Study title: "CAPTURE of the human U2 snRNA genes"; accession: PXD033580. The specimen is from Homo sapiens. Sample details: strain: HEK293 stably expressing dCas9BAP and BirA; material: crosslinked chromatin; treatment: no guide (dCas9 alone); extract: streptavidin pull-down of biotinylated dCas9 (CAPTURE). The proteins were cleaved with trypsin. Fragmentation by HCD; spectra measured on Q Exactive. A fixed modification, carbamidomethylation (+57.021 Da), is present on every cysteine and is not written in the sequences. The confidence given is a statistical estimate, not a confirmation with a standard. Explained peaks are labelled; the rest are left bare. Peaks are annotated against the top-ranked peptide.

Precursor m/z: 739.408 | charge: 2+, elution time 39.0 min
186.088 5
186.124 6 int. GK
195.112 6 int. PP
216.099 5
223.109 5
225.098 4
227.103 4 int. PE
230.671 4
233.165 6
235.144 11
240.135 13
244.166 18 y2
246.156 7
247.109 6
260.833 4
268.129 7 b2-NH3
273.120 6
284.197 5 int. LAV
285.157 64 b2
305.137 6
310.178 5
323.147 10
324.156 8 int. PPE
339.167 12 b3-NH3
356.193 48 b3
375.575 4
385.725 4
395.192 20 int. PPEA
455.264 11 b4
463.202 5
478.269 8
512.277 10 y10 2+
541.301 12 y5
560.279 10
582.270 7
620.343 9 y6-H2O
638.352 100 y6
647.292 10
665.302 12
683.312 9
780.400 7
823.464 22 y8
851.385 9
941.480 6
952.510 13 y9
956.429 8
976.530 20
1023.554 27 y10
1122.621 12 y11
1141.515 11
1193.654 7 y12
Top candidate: (carb)-QLAVAEGKPPEAPK - highly likely, 85%
Bonds covered: 8 of 13 | From protein: Methionine--tRNA ligase, cytoplasmic (MARS1, P56192) | Neutral mass: 1476.801 Da